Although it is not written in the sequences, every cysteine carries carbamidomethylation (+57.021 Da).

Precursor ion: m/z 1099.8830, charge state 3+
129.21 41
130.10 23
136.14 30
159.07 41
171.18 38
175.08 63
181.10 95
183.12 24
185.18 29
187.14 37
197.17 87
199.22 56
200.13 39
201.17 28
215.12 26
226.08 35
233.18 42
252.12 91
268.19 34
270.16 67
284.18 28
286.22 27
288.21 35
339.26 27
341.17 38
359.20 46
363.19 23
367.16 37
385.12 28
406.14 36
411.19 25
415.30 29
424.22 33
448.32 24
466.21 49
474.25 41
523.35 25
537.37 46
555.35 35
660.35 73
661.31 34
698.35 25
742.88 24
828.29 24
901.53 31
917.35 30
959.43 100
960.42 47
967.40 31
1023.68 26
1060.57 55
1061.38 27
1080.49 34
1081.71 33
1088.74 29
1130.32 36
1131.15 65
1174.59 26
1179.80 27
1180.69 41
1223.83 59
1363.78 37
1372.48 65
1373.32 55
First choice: LTAPTAPTVSVVDLMTTDSSHLTPSDWDAIR
Confidence in the match: 0.99
Chemical formula: C143H229N37O50S | Theoretical neutral mass: 3296.6235 Da | Mass error: +1.1 ppm | Intensity explained: 44% | Cleavages seen: 16 of 30 | Measured neutral mass: 3296.627 Da
Peaks accounted for:
mz,ion
175.08,y1
288.21,y2
359.20,y3
474.25,y4
660.35,y5
959.43,y8
1060.57,y9
742.88,y13++
901.53,y16++
967.40,y17++
1023.68,y18++
1130.32,y20++
1223.83,y22++
1372.48,y25++
215.12,b2
286.22,b3
555.35,b6
270.16,y2-H2O
341.17,y3-H2O
268.19,b3-H2O
466.21,b5-H2O
187.14,a2
159.07,Imm-W
661.31,y5 M+1
960.42,y8 M+1
1061.38,y9 M+1

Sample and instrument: Organism: Mycolicibacterium smegmatis. Experimental condition: material: whole cells; medium: Middlebrook 7H9; time: mid-exponential phase (OD600 0.8); genotype: nagA deletion mutant. Protease for the digest: trypsin. Instrument used: Orbitrap Fusion. Low-resolution MS/MS; allow 0.5 m/z on fragment masses.